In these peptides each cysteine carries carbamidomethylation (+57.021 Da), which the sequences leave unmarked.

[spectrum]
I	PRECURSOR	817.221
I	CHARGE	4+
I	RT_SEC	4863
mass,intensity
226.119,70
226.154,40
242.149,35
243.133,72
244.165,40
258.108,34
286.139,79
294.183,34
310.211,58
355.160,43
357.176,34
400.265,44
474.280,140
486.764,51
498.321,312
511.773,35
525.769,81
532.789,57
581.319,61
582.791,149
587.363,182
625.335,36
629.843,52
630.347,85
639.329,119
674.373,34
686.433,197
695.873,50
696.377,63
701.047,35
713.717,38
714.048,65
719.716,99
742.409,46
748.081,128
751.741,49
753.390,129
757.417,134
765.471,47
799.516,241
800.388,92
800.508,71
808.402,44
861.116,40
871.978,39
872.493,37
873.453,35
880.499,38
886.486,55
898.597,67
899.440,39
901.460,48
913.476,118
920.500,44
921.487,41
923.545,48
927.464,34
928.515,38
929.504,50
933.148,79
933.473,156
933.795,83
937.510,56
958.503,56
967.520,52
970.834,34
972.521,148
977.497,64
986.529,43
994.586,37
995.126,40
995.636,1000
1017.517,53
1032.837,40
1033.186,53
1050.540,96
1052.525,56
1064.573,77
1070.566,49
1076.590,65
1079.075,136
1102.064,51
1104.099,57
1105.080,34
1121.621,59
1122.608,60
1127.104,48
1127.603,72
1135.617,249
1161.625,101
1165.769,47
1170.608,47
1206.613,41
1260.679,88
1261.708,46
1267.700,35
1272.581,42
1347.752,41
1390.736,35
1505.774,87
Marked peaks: y4 474.280; y5 +L 587.363; y5++ 294.183; y6 +V 686.433; y7 +L 799.516; y7++ 400.265; y8 +V 898.597; y9 +P 995.636; y9++ 498.321; y18++ 994.586; b2 +IE 243.133; b7 800.388; b8 +L 913.476; b9 +H 1050.540; b9++ 525.769; b10++ +N 582.791; b11++ +L 639.329; b12 +L 1390.736; b12++ 695.873; b13 +D 1505.774; b13++ 753.390; b17++ 986.529; b19++ +QG 1079.075; b19+++ 719.716; b20++ +I 1135.617; b20+++ 757.417; b16-NH3++ 921.487; b19-NH3++ 1070.566; b20-NH3++ 1127.104; internal PQ 226.119; internal KP 226.154; internal QL 242.149; internal IPV 310.211; internal NEL 357.176; b12++ iso1 696.377; b20-NH3++ iso1 1127.603
Assignment: IEASRNELHNLLDKPQLQGIPVLVLGNKR picked at isotope +1
Confidence: 90%
PTMs: none
Formula: C144H246N44O42
Cleavages seen: 16 of 28
Organism: Homo sapiens
Neutral mass: 3264.855 Da (M+1 peak)
Residues the ladder does not order: I1-E2, A3-E7, K14-L17, Q18-G19, G26-R29

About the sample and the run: Species sampled: Homo sapiens. Conditions of this sample: material: lung tissue; clinical group: adjacent non-malignant lung tissue; method: nanoLC-MS/MS, Q Exactive Plus, data-dependent, label-free. Proteins were cut into peptides with trypsin. Dissociation method: HCD.